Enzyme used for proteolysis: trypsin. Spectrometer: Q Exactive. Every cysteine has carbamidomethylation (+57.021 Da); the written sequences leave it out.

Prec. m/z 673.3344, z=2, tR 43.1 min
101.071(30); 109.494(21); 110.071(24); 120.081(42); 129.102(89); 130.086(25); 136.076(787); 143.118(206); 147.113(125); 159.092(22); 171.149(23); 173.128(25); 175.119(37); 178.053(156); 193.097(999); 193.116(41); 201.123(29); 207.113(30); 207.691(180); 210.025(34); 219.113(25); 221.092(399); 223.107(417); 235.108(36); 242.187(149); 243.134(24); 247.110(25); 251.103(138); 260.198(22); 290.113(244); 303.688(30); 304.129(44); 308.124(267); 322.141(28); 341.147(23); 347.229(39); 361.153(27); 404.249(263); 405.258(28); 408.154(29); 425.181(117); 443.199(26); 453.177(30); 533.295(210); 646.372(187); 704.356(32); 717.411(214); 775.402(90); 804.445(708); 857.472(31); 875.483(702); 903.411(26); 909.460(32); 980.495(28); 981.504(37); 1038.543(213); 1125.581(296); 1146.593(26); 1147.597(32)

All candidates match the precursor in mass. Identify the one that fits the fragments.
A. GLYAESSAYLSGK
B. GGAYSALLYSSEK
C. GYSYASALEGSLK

C, peptide GYSYASALEGSLK.

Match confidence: very high
Identified fragments:
129.102,y1-H2O
130.086,y1-NH3
136.076,Y immonium
147.113,y1
173.128,internal SL-CO
193.097,a2
201.123,internal SL
207.113,internal YA-CO
221.092,b2
223.107,internal YS-CO
235.108,internal YA
242.187,y2-H2O
243.134,internal LE
251.103,internal YS
260.198,y2
290.113,b3-H2O
304.129,internal SYA-H2O
308.124,b3
322.141,internal SYA
347.229,y3
404.249,y4
453.177,b4-H2O
533.295,y5
646.372,y6
717.411,y7
804.445,y8
857.472,y9-H2O
875.483,y9
1038.543,y10
1125.581,y11